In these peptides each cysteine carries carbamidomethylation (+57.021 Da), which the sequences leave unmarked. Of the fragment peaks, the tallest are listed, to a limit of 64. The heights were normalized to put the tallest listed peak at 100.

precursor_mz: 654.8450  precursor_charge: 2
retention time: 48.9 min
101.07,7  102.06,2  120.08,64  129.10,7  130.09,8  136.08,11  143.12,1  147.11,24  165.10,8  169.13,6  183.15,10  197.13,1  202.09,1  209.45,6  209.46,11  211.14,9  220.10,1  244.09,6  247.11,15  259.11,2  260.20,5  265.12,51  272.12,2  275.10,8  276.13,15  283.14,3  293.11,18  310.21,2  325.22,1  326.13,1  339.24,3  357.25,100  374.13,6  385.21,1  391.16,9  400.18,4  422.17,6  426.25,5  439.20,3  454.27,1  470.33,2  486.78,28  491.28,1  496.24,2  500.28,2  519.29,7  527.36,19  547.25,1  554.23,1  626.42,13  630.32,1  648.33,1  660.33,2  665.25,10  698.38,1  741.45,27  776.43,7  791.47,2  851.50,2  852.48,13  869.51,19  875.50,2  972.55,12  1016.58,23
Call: EYFQDVGIPIK, 99%
Calculated mass: 1307.6762 Da | Precursor mass error: -0.5 ppm | Bond coverage: 9 of 10 | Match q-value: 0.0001 | From protein: Sll1784 protein (sll1784, P73601) | Species: Synechocystis sp. | Order not shown by the fragments: E1-Y2
Fragment annotation:
mz,ion
147.11,y1
260.20,y2
357.25,y3
470.33,y4
527.36,y5
626.42,y6
741.45,y7
869.51,y8
1016.58,y9
293.11,b2
129.10,y1-H2O
130.09,y1-NH3
339.24,y3-H2O
851.50,y8-H2O
852.48,y8-NH3
426.25,y8-H2O++
500.28,y9-NH3++
275.10,b2-H2O
422.17,b3-H2O
665.25,b5-H2O
102.06,a1
265.12,a2
183.15,int. IP-CO
211.14,int. IP
244.09,int. QD
272.12,int. DVG
276.13,int. FQ
385.21,int. DVGI
391.16,int. FQD
400.18,int. QDVG
439.20,int. YFQ
554.23,int. YFQD
101.07,imm. Q
120.08,imm. F
136.08,imm. Y

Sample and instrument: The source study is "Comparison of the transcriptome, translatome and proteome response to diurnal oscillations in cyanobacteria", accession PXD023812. The sample material stems from Synechocystis sp. PCC 6803 substr. GT-I. Sample conditions: strain: PCC 6803 substrain GT-I; material: cells; medium: BG-11; setting: turbidostat photobioreactor, artificial day-night light regime, 7% CO2. The digest was prepared with trypsin. The instrument was Q Exactive HF, and the fragmentation method was HCD.